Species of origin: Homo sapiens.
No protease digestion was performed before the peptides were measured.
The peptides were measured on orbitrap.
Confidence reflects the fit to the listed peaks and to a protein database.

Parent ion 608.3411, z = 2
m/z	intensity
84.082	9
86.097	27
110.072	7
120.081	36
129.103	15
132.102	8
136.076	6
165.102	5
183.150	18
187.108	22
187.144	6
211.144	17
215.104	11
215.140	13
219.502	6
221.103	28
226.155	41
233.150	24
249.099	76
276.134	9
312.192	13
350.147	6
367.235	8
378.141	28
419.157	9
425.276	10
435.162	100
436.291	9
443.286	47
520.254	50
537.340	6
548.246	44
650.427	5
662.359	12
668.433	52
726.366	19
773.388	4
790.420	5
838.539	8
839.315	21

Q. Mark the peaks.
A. 84.082 K-NH3 immonium, 86.097 L/I immonium, 110.072 H immonium, 132.102 y1, 183.150 int(LP-CO), 211.144 int(LP), 215.140 y2-H2O, 221.103 a2, 226.155 int(PK), 233.150 y2, 249.099 b2, 312.192 int(PLT), 350.147 a3, 378.141 b3, 425.276 y4-H2O, 435.162 b4, 436.291 int(LPKP), 443.286 y4, 520.254 a5, 537.340 int(PKPLT), 548.246 b5, 650.427 y6-H2O, 668.433 y6, 773.388 b7, 838.539 y8

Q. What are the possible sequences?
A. [Gln->pyro-Glu]-QHEGLPKPLTL
Reliability: confident

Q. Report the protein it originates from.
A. HLA class I histocompatibility antigen, A alpha chain (HLA-A, P04439), residues 286 to 296; it is shared, with other genes numbering 1.